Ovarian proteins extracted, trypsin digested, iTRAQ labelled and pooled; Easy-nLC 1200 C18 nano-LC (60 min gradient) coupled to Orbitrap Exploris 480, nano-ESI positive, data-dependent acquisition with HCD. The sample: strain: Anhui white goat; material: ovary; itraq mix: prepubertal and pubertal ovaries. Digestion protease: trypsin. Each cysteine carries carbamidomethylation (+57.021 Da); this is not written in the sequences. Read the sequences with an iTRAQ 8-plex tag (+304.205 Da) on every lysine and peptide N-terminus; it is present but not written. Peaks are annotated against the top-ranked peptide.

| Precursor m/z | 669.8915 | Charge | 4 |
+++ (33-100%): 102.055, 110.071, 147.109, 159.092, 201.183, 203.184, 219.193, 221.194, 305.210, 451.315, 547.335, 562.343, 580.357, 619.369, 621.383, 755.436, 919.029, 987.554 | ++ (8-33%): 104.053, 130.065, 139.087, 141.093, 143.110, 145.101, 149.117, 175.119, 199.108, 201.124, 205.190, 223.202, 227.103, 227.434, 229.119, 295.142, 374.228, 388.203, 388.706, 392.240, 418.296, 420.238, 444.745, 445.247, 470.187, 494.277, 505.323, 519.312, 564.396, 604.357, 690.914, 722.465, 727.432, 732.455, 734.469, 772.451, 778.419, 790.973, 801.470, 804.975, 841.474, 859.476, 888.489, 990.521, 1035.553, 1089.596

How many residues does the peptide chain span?
Its length is 15 residues.

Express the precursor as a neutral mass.
2675.537 Da = 4 × (m/z − 1.00728).

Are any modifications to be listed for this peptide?
Negative.

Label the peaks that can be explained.
- immonium E, 102.055
- intact tag, 305.210
- b1, 392.240
- y1, 451.315
- b2, 505.323
- y2-H2O, 562.343
- y2, 580.357
- b3, 619.369
- b7^2, 690.914
- y3, 727.432
- b4, 732.455
- b8^2, 755.436
- int(SEKE), 778.419
- b5-H2O, 801.470
- b9^2, 804.975
- b11^2, 919.029

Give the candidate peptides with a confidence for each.
* SLNLSEKEVLDLFEK (99%)
Likely also present: LEPQSMVWLPVLHR (3+), giving y1 175.119, b2 547.335, y5 621.383, y6 734.469, b4 772.451, b5 859.476, b6 990.521